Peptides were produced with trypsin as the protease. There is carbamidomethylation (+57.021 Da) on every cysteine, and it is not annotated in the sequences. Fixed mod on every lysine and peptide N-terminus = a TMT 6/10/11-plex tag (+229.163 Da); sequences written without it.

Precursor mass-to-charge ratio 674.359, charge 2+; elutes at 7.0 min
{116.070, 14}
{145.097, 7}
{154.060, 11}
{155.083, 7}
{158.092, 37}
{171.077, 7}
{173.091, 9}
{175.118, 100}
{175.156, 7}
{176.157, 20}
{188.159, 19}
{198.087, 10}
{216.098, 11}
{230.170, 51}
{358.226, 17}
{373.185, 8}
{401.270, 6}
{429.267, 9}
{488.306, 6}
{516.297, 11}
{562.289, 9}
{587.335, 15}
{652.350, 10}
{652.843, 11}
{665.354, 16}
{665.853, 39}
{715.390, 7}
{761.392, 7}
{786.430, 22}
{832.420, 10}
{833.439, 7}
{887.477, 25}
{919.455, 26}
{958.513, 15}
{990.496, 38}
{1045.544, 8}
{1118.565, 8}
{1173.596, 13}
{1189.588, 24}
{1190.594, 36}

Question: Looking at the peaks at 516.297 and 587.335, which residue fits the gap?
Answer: Observed 71.038, residue mass 71.037, matched to alanine (A).

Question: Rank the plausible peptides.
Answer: QASAQATASQR - confident

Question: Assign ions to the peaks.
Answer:
* 145.097 = internal AT-CO
* 155.083 = internal AT-H2O
* 158.092 = y1-NH3
* 173.091 = internal AT
* 175.118 = y1
* 198.087 = internal SQ-H2O
* 216.098 = internal SQ
* 230.170 = whole tag
* 358.226 = b1
* 373.185 = y3-NH3
* 401.270 = a2
* 429.267 = b2
* 488.306 = a3
* 516.297 = b3
* 562.289 = y5
* 587.335 = b4
* 665.354 = prec-H2O^2
* 665.853 = prec-NH3^2
* 715.390 = b5
* 761.392 = y7
* 786.430 = b6
* 832.420 = y8
* 887.477 = b7
* 919.455 = y9
* 958.513 = b8
* 990.496 = y10
* 1045.544 = b9
* 1173.596 = b10

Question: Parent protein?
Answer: Uncharacterized protein (HaLaN_17892, A0A699ZDN7, Haematococcus lacustris), residues 39 to 49 (not unique: other genes encoding it, 1).

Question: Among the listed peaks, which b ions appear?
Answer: b1, b2, b3, b4, b5, b6, b7, b8, b9 and b10.

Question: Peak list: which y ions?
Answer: y1, y5, y7, y8, y9 and y10.